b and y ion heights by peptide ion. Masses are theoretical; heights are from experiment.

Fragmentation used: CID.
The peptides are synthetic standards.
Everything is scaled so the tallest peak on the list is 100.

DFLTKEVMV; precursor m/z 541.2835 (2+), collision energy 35
966.533,2 "y8"
964.481,40 "b8"
833.440,18 "b7"
819.464,15 "y7"
734.372,4 "b6"
706.380,19 "y6"
605.333,15 "y5"
605.329,15 "b5"
482.744,100 "b8++"
477.238,29 "y4"
477.234,29 "b4"
417.224,4 "b7++"
410.236,15 "y7++"
376.187,15 "b3"
367.690,4 "b6++"
348.195,3 "y3"
303.170,1 "y5++"
303.168,1 "b5++"
263.103,8 "b2"
249.127,8 "y2"

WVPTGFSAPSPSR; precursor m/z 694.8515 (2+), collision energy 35
1214.584,1 "b12"
1202.616,1 "y12"
1127.552,1 "b11"
1103.548,28 "y11"
1030.499,1 "b10"
1006.495,1 "y10"
943.467,1 "b9"
905.448,2 "y9"
848.426,1 "y8"
846.414,3 "b8"
775.377,1 "b7"
701.358,2 "y7"
688.345,1 "b6"
614.326,2 "y6"
601.812,1 "y12++"
552.278,100 "y11++"
543.289,9 "y5"
541.277,1 "b5"
503.751,1 "y10++"
484.255,1 "b4"
453.227,1 "y9++"
446.236,1 "y4"
383.208,1 "b3"
359.204,1 "y3"
351.182,1 "y7++"
286.155,5 "b2"
262.151,1 "y2"

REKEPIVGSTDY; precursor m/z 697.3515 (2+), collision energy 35
1237.595,1 "y11"
1212.622,1 "b11"
1108.552,1 "y10"
1097.595,1 "b10"
996.547,4 "b9"
980.457,1 "y9"
909.515,7 "b8"
852.494,50 "b7"
851.415,15 "y8"
754.362,8 "y7"
753.425,26 "b6"
641.278,13 "y6"
640.341,1 "b5"
619.301,1 "y11++"
606.815,100 "b11++"
549.301,5 "b10++"
543.289,20 "b4"
542.209,5 "y5"
498.777,3 "b9++"
485.188,4 "y4"
455.261,2 "b8++"
426.751,4 "b7++"
414.246,8 "b3"
398.156,5 "y3"
377.216,1 "b6++"
297.108,4 "y2"
286.151,2 "b2"

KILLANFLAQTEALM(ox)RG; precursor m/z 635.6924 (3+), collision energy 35
1413.810,1 "b13"
1342.773,1 "b12"
1213.730,3 "b11"
1112.683,13 "b10"
1105.567,1 "y10"
992.483,14 "y9"
984.624,32 "b9"
921.446,19 "y8"
915.519,5 "b16++"
913.587,26 "b8"
888.987,9 "y16++"
837.468,42 "b15++"
832.445,6 "y15++"
800.503,24 "b7"
793.387,51 "y7"
775.903,7 "y14++"
763.951,59 "b14++"
719.361,11 "y13++"
707.409,79 "b13++"
692.340,68 "y6"
683.843,10 "y12++"
671.890,84 "b12++"
653.434,9 "b6"
626.821,13 "y11++"
607.369,66 "b11++"
563.297,100 "y5"
556.845,38 "b10++"
553.287,5 "y10++"
539.392,18 "b5"
496.745,13 "y9++"
492.260,80 "y4"
468.354,13 "b4"
461.227,19 "y8++"
457.297,10 "b8++"
400.755,8 "b7++"
397.197,17 "y7++"
379.176,50 "y3"
355.270,5 "b3"
346.673,2 "y6++"
327.221,1 "b6++"
282.152,1 "y5++"
270.199,1 "b5++"
246.634,1 "y4++"
242.186,2 "b2"
232.140,14 "y2"
190.092,1 "y3++"

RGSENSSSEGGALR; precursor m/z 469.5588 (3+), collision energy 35
1119.466,1 "b12"
1048.429,1 "b11"
934.386,1 "b9"
863.422,1 "y9"
805.344,11 "b8"
776.390,9 "y8"
718.311,28 "b7"
689.358,41 "y7"
631.279,28 "b6"
625.784,2 "y13++"
616.779,21 "b13++"
602.326,58 "y6"
597.273,16 "y12++"
560.237,39 "b12++"
544.247,18 "b5"
524.718,23 "b11++"
496.207,100 "b10++"
489.236,6 "y10++"
473.283,20 "y5"
432.215,18 "y9++"
430.204,15 "b4"
416.262,88 "y4"
403.175,20 "b8++"
388.698,34 "y8++"
359.659,32 "b7++"
359.240,32 "y3"
345.182,56 "y7++"
316.143,16 "b6++"
301.666,23 "y6++"
288.203,33 "y2"
272.627,7 "b5++"
237.145,5 "y5++"
214.130,2 "b2"
208.634,1 "y4++"
180.124,1 "y3++"
175.119,23 "y1"

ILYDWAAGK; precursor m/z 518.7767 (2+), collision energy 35
923.462,5 "y8"
890.441,1 "b8"
833.419,3 "b7"
810.378,100 "y7"
762.382,1 "b6"
691.345,1 "b5"
647.315,7 "y6"
532.288,3 "y5"
505.266,2 "b4"
462.235,1 "y8++"
405.693,3 "y7++"
390.239,3 "b3"
346.208,2 "y4"
275.171,2 "y3"
227.175,22 "b2"
204.134,1 "y2"
147.113,1 "y1"

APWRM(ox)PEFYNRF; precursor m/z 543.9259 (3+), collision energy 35
1119.493,1 "y8"
1031.477,1 "b8"
972.457,7 "y7"
884.408,5 "b7"
875.405,3 "y6"
779.867,13 "y11++"
755.366,1 "b6"
746.362,68 "y5"
731.340,100 "y10++"
658.313,16 "b5"
654.795,2 "b10++"
638.301,23 "y9++"
599.294,41 "y4"
597.774,7 "b9++"
560.250,3 "y8++"
516.242,30 "b8++"
511.278,5 "b4"
486.732,27 "y7++"
442.708,78 "b7++"
436.230,16 "y3"
378.187,3 "b6++"
373.685,8 "y5++"
355.176,4 "b3"
329.660,11 "b5++"
322.187,1 "y2"
300.150,3 "y4++"
256.142,2 "b4++"
169.097,4 "b2"
166.086,2 "y1"

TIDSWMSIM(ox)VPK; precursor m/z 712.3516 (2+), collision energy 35
1322.648,1 "y11"
1277.590,8 "b11"
1209.564,57 "y10"
1180.538,51 "b10"
1094.537,15 "y9"
1081.469,16 "b9"
1007.505,23 "y8"
934.434,5 "b8"
821.426,94 "y7"
821.350,94 "b7"
734.318,10 "b6"
690.385,100 "y6"
661.828,7 "y11++"
605.286,14 "y10++"
603.353,47 "y5"
603.277,47 "b5"
504.256,4 "y8++"
490.269,31 "y4"
417.198,11 "b4"
411.217,5 "y7++"
343.234,20 "y3"
330.166,8 "b3"
244.166,33 "y2"
215.139,13 "b2"

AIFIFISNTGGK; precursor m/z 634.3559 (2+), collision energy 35
1121.599,18 "b11"
1083.583,30 "y10"
1064.578,13 "b10"
1007.556,25 "b9"
936.515,43 "y9"
906.508,10 "b8"
823.431,100 "y8"
792.465,56 "b7"
705.433,68 "b6"
676.362,60 "y7"
598.837,7 "y11++"
592.349,68 "b5"
563.278,87 "y6"
542.295,42 "y10++"
476.246,64 "y5"
468.761,5 "y9++"
445.281,47 "b4"
412.219,8 "y8++"
362.203,17 "y4"
332.197,43 "b3"
282.143,3 "y6++"
261.156,29 "y3"
204.134,6 "y2"
185.128,6 "b2"

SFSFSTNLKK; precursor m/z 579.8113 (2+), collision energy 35
1071.583,1 "y9"
1012.510,4 "b9"
924.515,100 "y8"
884.415,8 "b8"
837.483,42 "y7"
771.331,1 "b7"
690.414,56 "y6"
657.288,1 "b6"
603.382,14 "y5"
556.240,2 "b5"
536.295,12 "y9++"
506.759,1 "b9++"
502.335,7 "y4"
469.208,1 "b4"
462.761,84 "y8++"
419.245,3 "y7++"
388.292,3 "y3"
345.711,1 "y6++"
322.140,13 "b3"
275.208,6 "y2"
235.108,24 "b2"

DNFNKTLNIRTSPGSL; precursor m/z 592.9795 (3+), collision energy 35
1216.643,1 "b10"
1158.648,1 "y11"
1060.542,1 "b9"
1057.600,1 "y10"
947.458,1 "b8"
944.516,2 "y9"
833.415,2 "b7"
831.452,1 "y15++"
830.473,1 "y8"
823.418,100 "b15++"
779.902,25 "b14++"
774.431,9 "y14++"
751.392,3 "b13++"
720.331,1 "b6"
717.389,2 "y7"
702.865,43 "b12++"
700.896,3 "y13++"
659.349,3 "b11++"
643.875,1 "y12++"
619.283,1 "b5"
608.825,10 "b10++"
579.828,1 "y11++"
561.288,3 "y6"
530.775,2 "b9++"
529.304,1 "y10++"
491.188,1 "b4"
474.233,2 "b8++"
472.762,2 "y9++"
460.240,1 "y5"
417.211,1 "b7++"
415.740,1 "y8++"
377.146,1 "b3"
373.208,17 "y4"
360.669,1 "b6++"
359.198,1 "y7++"
310.145,1 "b5++"
276.155,1 "y3"
230.077,2 "b2"
219.134,2 "y2"

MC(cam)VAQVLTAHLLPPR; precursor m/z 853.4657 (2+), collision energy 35
1574.884,1 "y14"
1531.812,3 "b14"
1434.760,1 "b13"
1414.853,2 "y13"
1337.707,100 "b12"
1315.784,18 "y12"
1244.747,13 "y11"
1224.623,21 "b11"
1116.689,16 "y10"
1111.539,9 "b10"
1017.620,35 "y9"
974.480,5 "b9"
904.536,26 "y8"
903.443,3 "b8"
803.489,19 "y7"
802.395,9 "b7"
787.945,7 "y14++"
766.410,4 "b14++"
732.452,24 "y6"
717.883,83 "b13++"
707.930,12 "y13++"
689.311,16 "b6"
669.357,3 "b12++"
658.396,29 "y12++"
595.393,11 "y5"
590.242,4 "b5"
558.848,4 "y10++"
556.273,3 "b10++"
509.314,2 "y9++"
482.309,15 "y4"
462.184,4 "b4"
402.248,4 "y7++"
391.147,7 "b3"
369.224,54 "y3"
292.078,2 "b2"
272.172,3 "y2"